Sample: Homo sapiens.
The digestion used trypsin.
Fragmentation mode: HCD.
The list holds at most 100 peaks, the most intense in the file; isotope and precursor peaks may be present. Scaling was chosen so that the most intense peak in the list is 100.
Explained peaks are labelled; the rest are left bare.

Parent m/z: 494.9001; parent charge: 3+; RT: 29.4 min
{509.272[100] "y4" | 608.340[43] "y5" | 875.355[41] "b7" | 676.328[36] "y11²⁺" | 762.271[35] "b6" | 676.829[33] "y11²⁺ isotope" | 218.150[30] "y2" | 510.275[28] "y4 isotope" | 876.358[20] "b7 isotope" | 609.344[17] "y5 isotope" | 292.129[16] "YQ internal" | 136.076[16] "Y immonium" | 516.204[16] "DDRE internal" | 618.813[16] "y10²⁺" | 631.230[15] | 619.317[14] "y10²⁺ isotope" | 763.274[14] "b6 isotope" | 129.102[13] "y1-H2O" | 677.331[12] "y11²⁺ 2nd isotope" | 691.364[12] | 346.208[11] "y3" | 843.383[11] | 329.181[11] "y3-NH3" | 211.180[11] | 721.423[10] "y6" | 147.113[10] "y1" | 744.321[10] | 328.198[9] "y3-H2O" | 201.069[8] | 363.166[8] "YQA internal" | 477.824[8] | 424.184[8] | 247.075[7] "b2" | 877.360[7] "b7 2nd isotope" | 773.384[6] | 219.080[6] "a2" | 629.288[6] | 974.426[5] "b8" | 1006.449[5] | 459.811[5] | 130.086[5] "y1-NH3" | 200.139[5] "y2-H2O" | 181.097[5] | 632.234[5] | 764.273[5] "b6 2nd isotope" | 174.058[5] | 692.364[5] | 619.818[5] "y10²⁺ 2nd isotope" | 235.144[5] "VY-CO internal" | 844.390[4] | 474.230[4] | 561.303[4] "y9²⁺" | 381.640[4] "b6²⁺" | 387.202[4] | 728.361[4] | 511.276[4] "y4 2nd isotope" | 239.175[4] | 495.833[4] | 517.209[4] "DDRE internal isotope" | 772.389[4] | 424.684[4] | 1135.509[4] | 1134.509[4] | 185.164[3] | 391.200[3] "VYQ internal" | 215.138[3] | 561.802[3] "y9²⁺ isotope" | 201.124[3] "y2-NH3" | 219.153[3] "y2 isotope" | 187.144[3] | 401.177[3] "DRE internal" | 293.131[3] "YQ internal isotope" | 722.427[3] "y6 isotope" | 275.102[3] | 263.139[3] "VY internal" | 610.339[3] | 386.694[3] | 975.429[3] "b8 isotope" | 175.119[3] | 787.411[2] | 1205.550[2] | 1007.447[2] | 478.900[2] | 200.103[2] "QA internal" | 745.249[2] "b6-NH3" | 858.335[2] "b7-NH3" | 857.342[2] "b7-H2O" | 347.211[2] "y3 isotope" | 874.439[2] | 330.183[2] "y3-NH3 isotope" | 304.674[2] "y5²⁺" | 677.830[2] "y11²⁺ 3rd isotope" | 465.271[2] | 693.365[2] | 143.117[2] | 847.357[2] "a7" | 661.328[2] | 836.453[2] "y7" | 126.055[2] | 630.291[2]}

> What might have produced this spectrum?
* MDDREDLVYQAK (confident, 99%)

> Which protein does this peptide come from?
14-3-3 protein epsilon (YWHAE, P62258), residues 1 to 12.

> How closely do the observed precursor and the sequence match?
Calculated m/z 494.9013 implies an error of -2.4 ppm.

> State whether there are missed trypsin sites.
Total missed: 1 (after R4).

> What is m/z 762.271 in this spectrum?
Ion b6 is the peak at m/z 762.271: the first 6 residues (MDDRED), charge 1+.